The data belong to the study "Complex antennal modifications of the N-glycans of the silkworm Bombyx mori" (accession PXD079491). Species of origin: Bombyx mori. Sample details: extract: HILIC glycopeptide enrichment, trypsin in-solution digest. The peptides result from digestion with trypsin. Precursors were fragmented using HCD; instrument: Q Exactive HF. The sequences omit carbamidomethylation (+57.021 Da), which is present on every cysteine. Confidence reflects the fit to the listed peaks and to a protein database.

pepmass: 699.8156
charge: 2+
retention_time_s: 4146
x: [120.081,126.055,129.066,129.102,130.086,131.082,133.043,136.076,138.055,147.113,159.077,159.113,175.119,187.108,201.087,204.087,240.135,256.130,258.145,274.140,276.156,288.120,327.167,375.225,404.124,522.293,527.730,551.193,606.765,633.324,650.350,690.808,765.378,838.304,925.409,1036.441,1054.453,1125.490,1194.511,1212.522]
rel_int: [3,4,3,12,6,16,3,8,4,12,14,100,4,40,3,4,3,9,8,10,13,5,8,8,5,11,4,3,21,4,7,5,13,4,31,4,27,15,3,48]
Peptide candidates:
1. SVSAECDQFVEK	confident
Molecular formula: C58H91N15O23S | Monoisotopic mass: 1397.6133 Da | Precursor mass error: +2.4 ppm | Share of listed intensity explained: 93% | Backbone bonds with an ion: 10 of 11 | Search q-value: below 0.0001 | Precursor neutral mass: 1397.617 Da | Stretches of unproven order: S1-V2
Assigned peaks: 147.113 = y1 +K; 276.156 = y2 +E; 375.225 = y3 +V; 522.293 = y4 +F; 650.350 = y5 +Q; 765.378 = y6 +D; 925.409 = y7 +C; 1054.453 = y8 +E; 527.730 = y8^2; 1125.490 = y9 +A; 1212.522 = y10 +S; 606.765 = y10^2; 187.108 = b2 +SV; 274.140 = b3 +S; 129.102 = y1-H2O; 130.086 = y1-NH3; 258.145 = y2-H2O; 633.324 = y5-NH3; 1036.441 = y8-H2O; 1194.511 = y10-H2O; 256.130 = b3-H2O; 327.167 = b4-H2O; 159.113 = a2; 690.808 = p-H2O^2; 131.082 = internal-SA-CO; 159.077 = internal-SA; 201.087 = internal-AE; 288.120 = internal-SAE; 404.124 = internal-CDQ; 551.193 = internal-CDQF; 120.081 = imm. F; 133.043 = imm. C(cam)